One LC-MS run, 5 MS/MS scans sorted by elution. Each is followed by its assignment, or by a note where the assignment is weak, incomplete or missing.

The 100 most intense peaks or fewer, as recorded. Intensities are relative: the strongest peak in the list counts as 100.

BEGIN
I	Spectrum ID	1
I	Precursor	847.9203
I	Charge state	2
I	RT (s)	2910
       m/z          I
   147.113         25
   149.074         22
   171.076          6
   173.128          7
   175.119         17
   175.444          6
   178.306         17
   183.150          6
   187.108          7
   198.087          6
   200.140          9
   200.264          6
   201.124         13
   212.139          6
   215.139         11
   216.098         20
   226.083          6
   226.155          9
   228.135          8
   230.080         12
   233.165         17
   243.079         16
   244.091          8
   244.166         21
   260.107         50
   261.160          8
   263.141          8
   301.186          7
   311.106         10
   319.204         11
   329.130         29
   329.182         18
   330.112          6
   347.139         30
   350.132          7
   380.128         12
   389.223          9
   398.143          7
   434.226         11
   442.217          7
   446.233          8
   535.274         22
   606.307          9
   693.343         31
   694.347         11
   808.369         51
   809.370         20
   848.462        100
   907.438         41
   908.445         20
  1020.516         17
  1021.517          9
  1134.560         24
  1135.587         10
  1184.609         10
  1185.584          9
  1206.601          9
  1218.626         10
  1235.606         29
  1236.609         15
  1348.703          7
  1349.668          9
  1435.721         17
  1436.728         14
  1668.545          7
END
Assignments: none
Suggested sequence: not identified

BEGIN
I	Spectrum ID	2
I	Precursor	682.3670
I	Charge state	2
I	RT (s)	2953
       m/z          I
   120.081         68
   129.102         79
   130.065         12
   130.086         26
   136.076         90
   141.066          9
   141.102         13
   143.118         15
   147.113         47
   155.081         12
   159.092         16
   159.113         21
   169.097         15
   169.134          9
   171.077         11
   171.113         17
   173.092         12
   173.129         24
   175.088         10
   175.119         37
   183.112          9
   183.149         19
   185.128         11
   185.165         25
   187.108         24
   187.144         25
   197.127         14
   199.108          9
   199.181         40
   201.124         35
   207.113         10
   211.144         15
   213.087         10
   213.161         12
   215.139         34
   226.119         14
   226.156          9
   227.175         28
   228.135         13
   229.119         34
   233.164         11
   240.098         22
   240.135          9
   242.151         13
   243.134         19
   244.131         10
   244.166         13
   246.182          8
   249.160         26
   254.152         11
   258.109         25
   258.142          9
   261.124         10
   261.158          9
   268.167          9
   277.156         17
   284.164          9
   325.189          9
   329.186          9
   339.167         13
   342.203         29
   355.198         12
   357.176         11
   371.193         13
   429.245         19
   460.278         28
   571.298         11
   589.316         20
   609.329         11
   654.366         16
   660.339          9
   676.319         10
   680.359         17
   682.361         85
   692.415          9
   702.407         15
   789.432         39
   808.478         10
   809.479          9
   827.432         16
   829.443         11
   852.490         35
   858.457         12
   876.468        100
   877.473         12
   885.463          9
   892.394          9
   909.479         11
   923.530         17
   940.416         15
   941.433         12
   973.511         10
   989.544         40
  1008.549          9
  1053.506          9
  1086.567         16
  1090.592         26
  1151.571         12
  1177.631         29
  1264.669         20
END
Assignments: 129.102 y1-H2O, 130.086 y1-NH3, 147.113 y1, 159.113 a2, 169.097 b2-H2O, 187.108 b2, 357.176 b4-H2O, 460.278 y4, 571.298 y5-H2O, 589.316 y5, 702.407 y6, 789.432 y7, 858.457 y8-H2O, 876.468 y8, 877.473 y8 isotope, 989.544 y9, 1090.592 y10, 1177.631 y11, 1264.669 y12
Suggested sequence: VSSTLSSLEGE(+14.02)LK
Match probability: 0.85
Elemental formula: C58H102N14O23; Error: -3.5 ppm

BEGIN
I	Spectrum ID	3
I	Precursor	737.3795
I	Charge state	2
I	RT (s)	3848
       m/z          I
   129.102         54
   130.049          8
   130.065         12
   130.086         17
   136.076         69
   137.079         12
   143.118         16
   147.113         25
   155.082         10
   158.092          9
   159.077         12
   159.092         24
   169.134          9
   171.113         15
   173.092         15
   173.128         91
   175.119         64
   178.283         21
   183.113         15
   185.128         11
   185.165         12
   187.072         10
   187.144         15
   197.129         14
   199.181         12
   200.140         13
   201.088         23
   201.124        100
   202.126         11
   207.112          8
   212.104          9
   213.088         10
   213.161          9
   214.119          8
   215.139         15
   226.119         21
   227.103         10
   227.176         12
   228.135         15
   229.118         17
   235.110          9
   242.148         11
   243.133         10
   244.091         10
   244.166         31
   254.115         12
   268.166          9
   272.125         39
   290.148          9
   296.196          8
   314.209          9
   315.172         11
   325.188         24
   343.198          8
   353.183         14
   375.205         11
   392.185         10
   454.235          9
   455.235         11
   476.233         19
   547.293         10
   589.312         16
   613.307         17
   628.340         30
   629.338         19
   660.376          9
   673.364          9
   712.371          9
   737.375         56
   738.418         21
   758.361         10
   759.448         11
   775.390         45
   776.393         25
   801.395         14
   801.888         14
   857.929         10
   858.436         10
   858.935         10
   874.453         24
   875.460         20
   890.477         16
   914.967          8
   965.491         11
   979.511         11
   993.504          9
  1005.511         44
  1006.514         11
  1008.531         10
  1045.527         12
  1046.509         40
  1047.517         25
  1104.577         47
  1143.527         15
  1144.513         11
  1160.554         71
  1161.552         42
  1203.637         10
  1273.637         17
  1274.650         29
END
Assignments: 158.092 y1-NH3, 159.092 imm(W), 173.128 a2, 175.119 y1, 183.113 b2-H2O, 201.124 b2, 202.126 b2 isotope, 272.125 GN(+0.98)V internal, 290.148 y2, 296.196 b3-H2O, 314.209 b3, 476.233 y3, 589.312 y4, 758.361 y5-NH3, 775.390 y5, 776.393 y5 isotope, 874.453 y6, 875.460 y6 isotope, 1046.509 y8, 1047.517 y8 isotope, 1143.527 y9-NH3, 1160.554 y9, 1161.552 y9 isotope, 1273.637 y10
Suggested sequence: SLLNGN(+0.98)VWLWDR
Match probability: 0.55
Alternative assignments: SLLN(+0.98)GNVWLWDR (0.40)
These differ only in where the modification sits.

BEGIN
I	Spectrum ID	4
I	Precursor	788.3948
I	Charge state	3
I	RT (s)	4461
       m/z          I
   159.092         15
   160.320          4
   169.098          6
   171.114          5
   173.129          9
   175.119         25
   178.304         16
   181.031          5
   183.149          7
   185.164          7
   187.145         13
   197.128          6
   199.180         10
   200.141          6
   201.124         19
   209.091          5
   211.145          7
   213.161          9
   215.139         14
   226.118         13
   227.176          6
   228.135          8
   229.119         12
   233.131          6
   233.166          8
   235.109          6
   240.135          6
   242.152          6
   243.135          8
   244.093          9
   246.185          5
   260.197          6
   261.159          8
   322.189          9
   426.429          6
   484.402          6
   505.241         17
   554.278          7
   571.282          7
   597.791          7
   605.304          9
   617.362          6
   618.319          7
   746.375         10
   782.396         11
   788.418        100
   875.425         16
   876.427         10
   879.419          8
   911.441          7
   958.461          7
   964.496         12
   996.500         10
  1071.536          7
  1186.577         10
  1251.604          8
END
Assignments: 175.119 y1, 242.152 GLA internal, 244.093 b2, 505.241 y5, 605.304 b11-H2O++, 618.319 y6, 746.375 y7, 782.396 parent-NH3+++, 875.425 y8, 876.427 y8 isotope, 958.461 y17-H2O++, 1071.536 y10-CH4SO, 1186.577 y11-CH4SO
Suggested sequence: ENKGLAEEIKDLM(+15.99)EQISEGGR with an M+1 precursor
Match probability: 0.90
Elemental formula: C97H164N28O38S

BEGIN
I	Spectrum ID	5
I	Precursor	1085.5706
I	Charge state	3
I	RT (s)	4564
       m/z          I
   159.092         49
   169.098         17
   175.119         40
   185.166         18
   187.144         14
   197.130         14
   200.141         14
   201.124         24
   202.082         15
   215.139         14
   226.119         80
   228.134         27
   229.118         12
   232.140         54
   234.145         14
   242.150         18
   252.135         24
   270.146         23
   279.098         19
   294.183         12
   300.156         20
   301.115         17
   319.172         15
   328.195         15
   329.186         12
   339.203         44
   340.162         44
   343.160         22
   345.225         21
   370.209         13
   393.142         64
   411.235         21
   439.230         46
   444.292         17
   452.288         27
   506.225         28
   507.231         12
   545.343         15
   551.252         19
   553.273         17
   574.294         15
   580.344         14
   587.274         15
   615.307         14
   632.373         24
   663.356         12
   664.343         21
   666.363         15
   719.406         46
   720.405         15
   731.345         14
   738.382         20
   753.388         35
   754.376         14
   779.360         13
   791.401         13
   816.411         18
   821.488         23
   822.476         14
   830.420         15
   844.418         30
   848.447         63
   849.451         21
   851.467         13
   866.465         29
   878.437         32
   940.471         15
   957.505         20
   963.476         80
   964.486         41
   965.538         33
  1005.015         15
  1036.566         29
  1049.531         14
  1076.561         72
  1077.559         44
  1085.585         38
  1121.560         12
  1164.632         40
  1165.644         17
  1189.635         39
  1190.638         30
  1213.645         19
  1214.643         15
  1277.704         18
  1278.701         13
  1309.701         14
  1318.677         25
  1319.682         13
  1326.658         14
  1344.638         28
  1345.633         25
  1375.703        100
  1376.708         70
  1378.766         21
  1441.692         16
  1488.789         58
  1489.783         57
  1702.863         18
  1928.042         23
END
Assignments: 175.119 y1, 232.140 y2, 319.172 y3, 553.273 y5, 587.274 b5-H2O, 666.363 y6, 753.388 y7, 866.465 y8, 965.538 y9, 1036.566 y10, 1164.632 y11, 1165.644 y11 isotope, 1277.704 y12, 1278.701 y12 isotope, 1378.766 y13
Suggested sequence: MTQIMFESFNVPATYITIQAVLSLYASGR with an M+3 precursor
Match probability: 0.55
Alternative assignments: MTQIMFESFQVPATYVTIQAVLSLYASGR with an M+3 precursor (0.30)
Different peptides fit this precursor.

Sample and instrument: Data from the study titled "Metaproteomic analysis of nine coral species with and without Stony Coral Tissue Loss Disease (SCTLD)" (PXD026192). Recorded for this sample: organism: Pseudodiploria strigosa; material: coral nubbin (tissue with skeleton). The proteins had been digested by trypsin. Instrument = Orbitrap Fusion Lumos.